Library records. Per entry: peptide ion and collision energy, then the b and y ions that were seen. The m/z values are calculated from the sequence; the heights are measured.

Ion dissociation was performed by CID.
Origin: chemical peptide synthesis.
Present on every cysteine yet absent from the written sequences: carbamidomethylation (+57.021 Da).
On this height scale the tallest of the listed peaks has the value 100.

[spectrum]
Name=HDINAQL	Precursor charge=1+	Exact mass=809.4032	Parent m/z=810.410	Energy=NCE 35
253.093 7 = b2, 331.198 2 = y3, 366.177 11 = b3, 445.241 1 = y4, 480.220 16 = b4, 551.257 56 = b5,
558.325 8 = y5, 679.316 100 = b6

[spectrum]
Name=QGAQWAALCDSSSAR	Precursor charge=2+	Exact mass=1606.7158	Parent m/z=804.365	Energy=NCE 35
257.124 4 = b3, 333.188 5 = y3, 385.183 4 = b4, 420.220 7 = y4, 483.719 4 = y9^2, 507.252 20 = y5,
571.262 5 = b5, 612.277 5 = y11^2, 622.279 24 = y6, 642.299 11 = b6, 676.307 5 = y12^2, 711.825 2 = y13^2,
713.337 11 = b7, 782.310 89 = y7, 826.421 11 = b8, 895.394 76 = y8, 966.431 100 = y9, 986.451 5 = b9,
1037.468 85 = y10, 1101.478 9 = b10, 1188.510 2 = b11, 1223.547 36 = y11, 1275.542 2 = b12, 1351.606 7 = y12

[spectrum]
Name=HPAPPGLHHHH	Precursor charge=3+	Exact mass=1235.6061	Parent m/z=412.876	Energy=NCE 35
147.071 2 = y2^2, 156.077 11 = y1, 215.601 2 = y3^2, 235.119 8 = b2, 284.130 5 = y4^2, 293.136 2 = y2,
306.156 2 = b3, 335.687 3 = b7^2, 369.183 4 = y6^2, 403.209 11 = b4, 404.217 22 = b8^2, 430.195 5 = y3,
466.236 42 = y8^2, 472.746 41 = b9^2, 500.262 2 = b5, 501.754 29 = y9^2, 541.276 19 = b10^2, 550.281 100 = y10^2,
557.283 1 = b6, 567.253 3 = y4, 670.367 5 = b7, 944.485 2 = b9

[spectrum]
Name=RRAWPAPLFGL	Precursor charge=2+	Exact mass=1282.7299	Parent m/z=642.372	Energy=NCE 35
189.123 2 = y2, 313.210 8 = b2, 334.193 3 = b5^2, 336.192 15 = y3, 369.712 12 = b6^2, 384.247 7 = b3,
418.238 20 = b7^2, 449.276 2 = y4, 474.780 60 = b8^2, 546.329 63 = y5, 548.314 82 = b9^2, 564.322 8 = y10^2,
570.326 16 = b4, 576.825 100 = b10^2, 617.366 7 = y6, 667.379 2 = b5, 714.419 21 = y7, 738.416 26 = b6,
835.469 1 = b7, 900.498 28 = y8, 948.553 6 = b8, 971.535 3 = y9, 1127.636 6 = y10, 1152.642 1 = b10

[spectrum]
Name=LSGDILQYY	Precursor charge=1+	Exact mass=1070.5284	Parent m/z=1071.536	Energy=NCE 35
345.145 4 = y2, 373.172 6 = b4, 473.203 8 = y3, 486.256 12 = b5, 586.287 11 = y4, 599.340 15 = b6,
699.371 8 = y5, 727.398 47 = b7, 871.420 3 = y7, 890.462 100 = b8, 958.452 2 = y8

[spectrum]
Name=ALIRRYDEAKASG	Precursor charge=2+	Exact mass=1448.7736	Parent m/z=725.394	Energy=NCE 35
298.213 3 = b3, 362.203 10 = y4, 387.243 4 = b6^2, 433.241 13 = y5, 444.756 41 = b7^2, 454.314 6 = b4,
509.277 23 = b8^2, 544.796 13 = b9^2, 562.283 57 = y6, 576.791 4 = y10^2, 608.844 71 = b10^2, 610.415 27 = b5,
633.333 5 = y11^2, 644.362 19 = b11^2, 677.310 20 = y7, 687.878 23 = b12^2, 689.875 8 = y12^2, 773.478 4 = b6,
888.505 100 = b7, 996.474 6 = y9, 1017.548 6 = b8, 1088.585 8 = b9

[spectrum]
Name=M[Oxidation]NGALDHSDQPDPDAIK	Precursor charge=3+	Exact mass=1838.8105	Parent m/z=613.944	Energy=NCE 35
260.197 1 = y2, 262.086 10 = b2, 319.107 4 = b3, 329.674 2 = y6^2, 331.234 12 = y3, 378.200 37 = y7^2,
390.144 5 = b4, 421.677 4 = b8^2, 442.230 3 = y8^2, 479.190 19 = b9^2, 503.228 4 = b5, 543.314 100 = y5,
591.746 2 = b11^2, 649.259 10 = b12^2, 658.341 5 = y6, 669.302 18 = y12^2, 697.786 2 = b13^2, 725.844 20 = y13^2,
755.314 89 = b7, 761.363 22 = y14^2, 789.873 75 = y15^2, 790.818 15 = b15^2, 842.346 1 = b8, 847.360 18 = b16^2,
883.452 5 = y8, 957.373 6 = b9, 998.479 4 = y9, 1085.432 13 = b10